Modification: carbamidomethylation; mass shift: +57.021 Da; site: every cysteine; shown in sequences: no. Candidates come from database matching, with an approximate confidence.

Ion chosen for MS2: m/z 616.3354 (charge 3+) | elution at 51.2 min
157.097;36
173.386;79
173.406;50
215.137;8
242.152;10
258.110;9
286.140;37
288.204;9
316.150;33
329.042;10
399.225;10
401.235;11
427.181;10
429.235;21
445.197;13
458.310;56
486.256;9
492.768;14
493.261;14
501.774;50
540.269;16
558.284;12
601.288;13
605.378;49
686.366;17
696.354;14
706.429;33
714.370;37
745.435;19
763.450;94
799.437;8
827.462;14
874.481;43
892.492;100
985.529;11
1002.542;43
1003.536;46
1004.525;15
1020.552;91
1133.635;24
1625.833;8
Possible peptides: {"GVELSDLIQEGTFGLIR": 0.99}
PTMs: none | Elemental formula: C82H135N21O27 | Calculated monoisotopic mass: 1845.9836 Da | Mass error: +0.4 ppm | Share of listed intensity explained: 72% | Backbone bonds with an ion: 13 of 16 | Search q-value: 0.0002 | From protein: RNA polymerase sigma factor SigA (sigA, A0A0D8FTL8) | Residues: 93-109
Peak labels: 892.492 = y8, 763.450 = y7, 1020.552 = y9, 458.310 = y4, 501.774 = y9-H2O++, 605.378 = y5, 1002.542 = y9-H2O, 874.481 = y8-H2O, 286.140 = b3, 714.370 = b7, 157.097 = b2, 316.150 = internal-LSD, 706.429 = y6, 1133.635 = y10, 429.235 = internal-VELS, 745.435 = y7-H2O, 827.462 = b8, 696.354 = b7-H2O, 445.197 = internal-ELSD, 601.288 = b6, 242.152 = internal-IQ, 399.225 = b4, 486.256 = b5, 258.110 = internal-QE, 288.204 = y2

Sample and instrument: The sample derives from Ferrimicrobium acidiphilum DSM 19497. Recorded for this sample: run type: fraction series; strain: DSM 19497; material: cells; fraction: basic reverse phase fraction 03. Digest: trypsin. Acquisition: HCD on Orbitrap Fusion.